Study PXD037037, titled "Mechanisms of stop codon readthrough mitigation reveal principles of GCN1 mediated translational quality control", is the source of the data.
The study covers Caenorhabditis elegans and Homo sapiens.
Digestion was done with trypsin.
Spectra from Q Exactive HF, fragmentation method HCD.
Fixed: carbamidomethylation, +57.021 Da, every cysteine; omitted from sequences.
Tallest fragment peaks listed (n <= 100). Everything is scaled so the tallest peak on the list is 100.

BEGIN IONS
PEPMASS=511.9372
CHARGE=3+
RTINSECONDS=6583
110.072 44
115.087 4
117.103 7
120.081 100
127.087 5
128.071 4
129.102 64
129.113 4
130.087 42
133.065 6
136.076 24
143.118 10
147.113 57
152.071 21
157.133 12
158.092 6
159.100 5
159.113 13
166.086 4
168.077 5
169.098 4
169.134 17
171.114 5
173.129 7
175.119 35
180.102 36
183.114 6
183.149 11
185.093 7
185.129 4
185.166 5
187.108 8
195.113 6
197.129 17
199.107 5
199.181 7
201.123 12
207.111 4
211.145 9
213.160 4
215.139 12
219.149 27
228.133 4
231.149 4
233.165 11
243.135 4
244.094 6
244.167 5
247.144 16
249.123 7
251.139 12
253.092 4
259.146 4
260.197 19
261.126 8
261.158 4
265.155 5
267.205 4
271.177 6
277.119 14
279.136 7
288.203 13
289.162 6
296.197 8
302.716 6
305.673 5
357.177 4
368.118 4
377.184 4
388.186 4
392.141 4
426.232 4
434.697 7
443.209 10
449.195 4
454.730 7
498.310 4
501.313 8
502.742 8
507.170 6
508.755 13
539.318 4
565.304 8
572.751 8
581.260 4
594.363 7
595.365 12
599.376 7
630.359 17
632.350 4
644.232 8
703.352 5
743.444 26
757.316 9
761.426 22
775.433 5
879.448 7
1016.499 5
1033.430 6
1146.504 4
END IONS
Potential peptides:
#1 KFEIHDDFEILK: 99%
Error: +1.5 ppm; Intensity explained: 38%; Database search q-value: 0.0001; Protein's organism: Caenorhabditis elegans; Measured neutral mass: 1532.790 Da; Order not fixed by the main ion series: F2-E3, F8-E9
Annotation: 110.072 immonium H | 120.081 immonium F | 129.102 y1-H2O | 130.087 y1-NH3 | 147.113 y1 | 251.139 b4-NH3++ | 259.146 b2-NH3 | 260.197 y2 | 368.118 internal HDD | 377.184 b6-NH3++ | 388.186 b3-NH3 | 434.697 b7-NH3++ | 443.209 b7++ | 507.170 internal DDFE | 508.755 y8++ | 565.304 y9++ | 572.751 b9-NH3++ | 581.260 b9++ | 703.352 y11++ | 879.448 y7 | 1016.499 y8